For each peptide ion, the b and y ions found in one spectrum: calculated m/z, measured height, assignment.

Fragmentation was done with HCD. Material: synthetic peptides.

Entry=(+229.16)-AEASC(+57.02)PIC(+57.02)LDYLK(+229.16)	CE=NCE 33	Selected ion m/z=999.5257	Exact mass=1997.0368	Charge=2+
peak	mass	Rel. Int.	label
1	301.207	360	b1
2	376.276	919	y1
3	430.250	659	b2
4	489.360	360	y2
5	501.287	420	b3
6	588.319	390	b4
7	625.854	30	y8 2+
8	652.423	999	y3
9	705.870	20	y9 2+
10	748.350	639	b5
11	767.450	230	y4
12	845.402	50	b6
13	880.534	120	y5
14	958.487	210	b7
15	1040.565	210	y6
16	1118.517	80	b8
17	1153.649	30	y7
18	1231.601	50	b9
19	1250.702	300	y8
20	1346.628	210	b10
21	1410.732	50	y9
22	1497.764	40	y10
23	1509.692	30	b11
24	1568.801	30	y11
25	1622.776	20	b12

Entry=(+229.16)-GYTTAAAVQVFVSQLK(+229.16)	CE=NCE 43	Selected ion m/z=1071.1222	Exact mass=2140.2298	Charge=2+
peak	mass	Rel. Int.	label
1	287.192	380	b1
2	376.276	649	y1
3	450.255	350	b2
4	489.360	330	y2
5	551.303	270	b3
6	652.350	500	b4
7	704.450	250	y4
8	723.387	779	b5
9	794.425	829	b6
10	865.462	999	b7
11	950.587	180	y6
12	964.530	450	b8
13	1092.589	290	b9
14	1191.657	150	b10

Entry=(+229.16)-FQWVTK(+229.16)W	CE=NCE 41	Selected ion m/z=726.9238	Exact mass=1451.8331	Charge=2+
peak	mass	Rel. Int.	label
1	377.239	559	b1
2	505.297	999	b2
3	562.355	290	y2
4	663.403	879	y3
5	691.377	679	b3
6	762.471	390	y4
7	790.445	370	b4
8	948.550	180	y5
9	1076.609	120	y6

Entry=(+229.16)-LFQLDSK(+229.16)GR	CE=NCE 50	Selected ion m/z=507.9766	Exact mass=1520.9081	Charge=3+
peak	mass	Rel. Int.	label
1	175.119	400	y1
2	232.140	150	y2
3	295.203	20	y3 2+
4	338.719	240	y4 2+
5	343.254	999	b1
6	490.323	609	b2
7	516.804	10	y7 2+
8	589.398	10	y3
9	618.381	260	b3
10	676.430	120	y4
11	791.457	40	y5
12	846.492	100	b5
13	904.541	40	y6
14	933.524	20	b6
15	1032.600	20	y7
16	1179.668	30	y8

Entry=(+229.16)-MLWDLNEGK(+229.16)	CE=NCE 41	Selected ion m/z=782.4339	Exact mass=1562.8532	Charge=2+
peak	mass	Rel. Int.	label
1	361.211	999	b1
2	376.276	150	y1
3	433.297	420	y2
4	474.295	529	b2
5	562.340	160	y3
6	660.374	110	b3
7	676.383	190	y4
8	775.401	599	b4
9	789.467	200	y5
10	888.485	80	b5
11	904.494	120	y6
12	1002.528	70	b6
13	1090.573	70	y7
14	1131.571	30	b7
15	1203.657	40	y8

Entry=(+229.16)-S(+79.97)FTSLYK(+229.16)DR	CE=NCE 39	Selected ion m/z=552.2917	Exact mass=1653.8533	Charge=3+
peak	mass	Rel. Int.	label
1	175.119	999	y1
2	290.146	40	y2
3	324.206	20	y3 2+
4	397.169	100	b1
5	405.737	90	y4 2+
6	462.279	80	y5 2+
7	505.795	150	y6 2+
8	556.319	140	y7 2+
9	629.853	150	y8 2+
10	647.404	40	y3
11	683.365	80	b7 2+
12	740.878	100	b8 2+
13	810.467	60	y4
14	1010.583	30	y6

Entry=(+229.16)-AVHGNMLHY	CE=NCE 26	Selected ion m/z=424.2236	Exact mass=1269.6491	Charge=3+
peak	mass	Rel. Int.	label
1	182.081	170	y1
2	269.171	290	b3 2+
3	297.682	110	b4 2+
4	301.207	140	b1
5	319.140	310	y2
6	354.703	849	b5 2+
7	400.276	659	b2
8	420.223	999	b6 2+
9	432.224	50	y3
10	436.198	60	y7 2+
11	476.765	340	b7 2+
12	537.335	50	b3
13	545.295	90	b8 2+
14	563.265	50	y4
15	594.356	20	b4
16	677.308	70	y5
17	708.399	50	b5
18	734.329	320	y6
19	839.440	100	b6
20	952.524	220	b7

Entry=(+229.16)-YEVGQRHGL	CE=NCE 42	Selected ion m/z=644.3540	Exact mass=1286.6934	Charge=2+
peak	mass	Rel. Int.	label
1	189.123	40	y2
2	326.182	999	y3
3	393.234	390	b1
4	481.766	380	b6 2+
5	522.276	839	b2
6	550.296	80	b7 2+
7	578.807	90	b8 2+
8	610.342	30	y5
9	621.345	390	b3
10	667.363	190	y6
11	678.366	320	b4
12	766.432	290	y7
13	806.425	280	b5
14	895.474	150	y8
15	962.526	40	b6

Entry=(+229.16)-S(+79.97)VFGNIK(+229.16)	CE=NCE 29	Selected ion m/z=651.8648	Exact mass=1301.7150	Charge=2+
peak	mass	Rel. Int.	label
1	376.276	999	y1
2	397.169	849	b1
3	489.360	300	y2
4	496.237	70	b2
5	660.424	699	y4
6	700.327	70	b4
7	807.493	669	y5
8	814.370	120	b5
9	906.561	430	y6
10	927.454	120	b6

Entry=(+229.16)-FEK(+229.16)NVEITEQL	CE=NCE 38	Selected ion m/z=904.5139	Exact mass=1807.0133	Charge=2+
peak	mass	Rel. Int.	label
1	132.102	30	y1
2	260.160	50	y2
3	377.239	50	b1
4	506.281	60	b2
5	538.829	190	b5 2+
6	603.350	999	b6 2+
7	659.892	360	b7 2+
8	710.416	320	b8 2+
9	774.937	290	b9 2+
10	838.967	140	b10 2+
11	863.539	30	b3
12	977.582	80	b4
13	1076.651	50	b5
14	1205.693	130	b6
15	1318.777	40	b7
16	1548.867	20	b9

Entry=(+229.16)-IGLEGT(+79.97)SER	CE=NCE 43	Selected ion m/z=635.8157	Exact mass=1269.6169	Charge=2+
peak	mass	Rel. Int.	label
1	175.119	999	y1
2	304.162	110	y2
3	343.254	370	b1
4	391.194	170	y3
5	400.276	480	b2
6	513.360	500	b3
7	642.402	420	b4
8	699.424	160	b5

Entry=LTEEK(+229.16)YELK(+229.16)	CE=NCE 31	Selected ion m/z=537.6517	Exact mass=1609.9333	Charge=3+
peak	mass	Rel. Int.	label
1	215.139	260	b2
2	376.276	799	y1
3	415.745	60	b5 2+
4	489.360	999	y2
5	497.276	50	b6 2+
6	561.798	30	b7 2+
7	569.865	420	y5 2+
8	618.402	470	y3
9	634.387	470	y6 2+
10	698.908	859	y7 2+
11	749.432	420	y8 2+
12	781.466	370	y4
13	830.482	60	b5